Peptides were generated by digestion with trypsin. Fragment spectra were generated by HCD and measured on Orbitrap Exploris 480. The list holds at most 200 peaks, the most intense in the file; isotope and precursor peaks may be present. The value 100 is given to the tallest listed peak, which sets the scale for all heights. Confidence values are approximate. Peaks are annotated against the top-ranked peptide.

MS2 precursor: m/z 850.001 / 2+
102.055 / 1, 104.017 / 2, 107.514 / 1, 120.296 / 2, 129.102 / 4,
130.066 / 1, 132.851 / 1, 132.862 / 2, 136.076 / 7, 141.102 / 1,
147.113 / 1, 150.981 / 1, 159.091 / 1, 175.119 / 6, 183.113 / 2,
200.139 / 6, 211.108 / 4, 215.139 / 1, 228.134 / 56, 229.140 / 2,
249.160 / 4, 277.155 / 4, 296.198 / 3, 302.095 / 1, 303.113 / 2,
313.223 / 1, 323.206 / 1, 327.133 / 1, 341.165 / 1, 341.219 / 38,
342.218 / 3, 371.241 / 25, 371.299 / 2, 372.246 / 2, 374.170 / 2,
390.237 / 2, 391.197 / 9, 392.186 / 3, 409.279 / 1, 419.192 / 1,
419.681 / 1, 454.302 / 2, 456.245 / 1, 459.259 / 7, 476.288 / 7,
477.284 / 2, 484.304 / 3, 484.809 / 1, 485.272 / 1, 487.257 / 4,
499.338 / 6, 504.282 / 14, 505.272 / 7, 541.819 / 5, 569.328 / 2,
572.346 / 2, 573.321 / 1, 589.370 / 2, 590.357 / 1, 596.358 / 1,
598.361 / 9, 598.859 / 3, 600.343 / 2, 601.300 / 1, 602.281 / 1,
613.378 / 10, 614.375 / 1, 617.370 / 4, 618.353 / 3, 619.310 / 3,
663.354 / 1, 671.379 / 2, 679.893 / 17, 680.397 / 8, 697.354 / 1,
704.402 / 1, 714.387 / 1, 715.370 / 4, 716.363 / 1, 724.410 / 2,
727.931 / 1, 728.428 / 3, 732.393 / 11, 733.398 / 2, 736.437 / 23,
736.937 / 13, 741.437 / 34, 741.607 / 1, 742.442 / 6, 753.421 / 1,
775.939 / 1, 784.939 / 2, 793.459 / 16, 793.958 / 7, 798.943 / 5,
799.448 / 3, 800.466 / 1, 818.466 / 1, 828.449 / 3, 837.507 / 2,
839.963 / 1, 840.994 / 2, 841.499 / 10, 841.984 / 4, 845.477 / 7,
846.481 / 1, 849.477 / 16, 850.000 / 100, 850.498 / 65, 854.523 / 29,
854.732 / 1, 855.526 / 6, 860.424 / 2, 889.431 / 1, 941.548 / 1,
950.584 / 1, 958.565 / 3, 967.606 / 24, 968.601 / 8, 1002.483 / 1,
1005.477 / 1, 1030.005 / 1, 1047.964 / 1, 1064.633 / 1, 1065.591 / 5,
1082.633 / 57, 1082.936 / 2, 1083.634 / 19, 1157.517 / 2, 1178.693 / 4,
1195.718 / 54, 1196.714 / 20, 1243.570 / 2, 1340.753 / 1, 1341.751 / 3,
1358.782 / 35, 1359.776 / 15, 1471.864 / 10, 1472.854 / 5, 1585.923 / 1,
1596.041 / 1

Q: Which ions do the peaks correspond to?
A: immonium Y = 136.076; y1+ = 175.119; a2+ = 200.139; b2-NH3+ = 211.108; b2+ = 228.134; b2+ 13C = 229.140; int. LY-CO = 249.160; int. LY = 277.155; a3+ = 313.223; b3-H2O+ = 323.206; b3+ = 341.219; y3+ = 371.241; y3+ 13C = 372.246; int. LYL = 390.237; int. NLY = 391.197; a4+ = 476.288; y8++ = 484.304; y8++ 13C = 484.809; b4-NH3+ = 487.257; y4+ = 499.338; b4+ = 504.282; y9++ = 541.819; a5+ = 589.370; y5-NH3+ = 596.358; y10++ = 598.361; y10++ 13C = 598.859; b5-NH3+ = 600.343; y5+ = 613.378; b5+ = 617.370; y11-NH3++ = 671.379; y11++ = 679.893; y11++ 13C = 680.397; b12-H2O++ = 704.402; b6-H2O+ = 714.387; b6-NH3+ = 715.370; y6-NH3+ = 724.410; b6+ = 732.393; b6+ 13C = 733.398; y12++ = 736.437; y12++ 13C = 736.937; y6+ = 741.437; y6+ 13C = 742.442; y13-NH3++ = 784.939; y13++ = 793.459; y13++ 13C = 793.958; b7-NH3+ = 828.449; precursor-H2O++ = 840.994; b7+ = 845.477; b7+ 13C = 846.481; precursor++ = 850.000; precursor++ 13C = 850.498; y7+ = 854.523; y7+ 13C = 855.526; y8-NH3+ = 950.584; b8+ = 958.565; y8+ = 967.606; y8+ 13C = 968.601; y9+ = 1082.633; y9+ 13C = 1083.634; y10-NH3+ = 1178.693; y10+ = 1195.718; y10+ 13C = 1196.714; y11-NH3+ = 1341.751; y11+ = 1358.782; y11+ 13C = 1359.776; y12+ = 1471.864

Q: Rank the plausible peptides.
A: INLYLDLIQNKPVR
ID confidence: near certain, 99%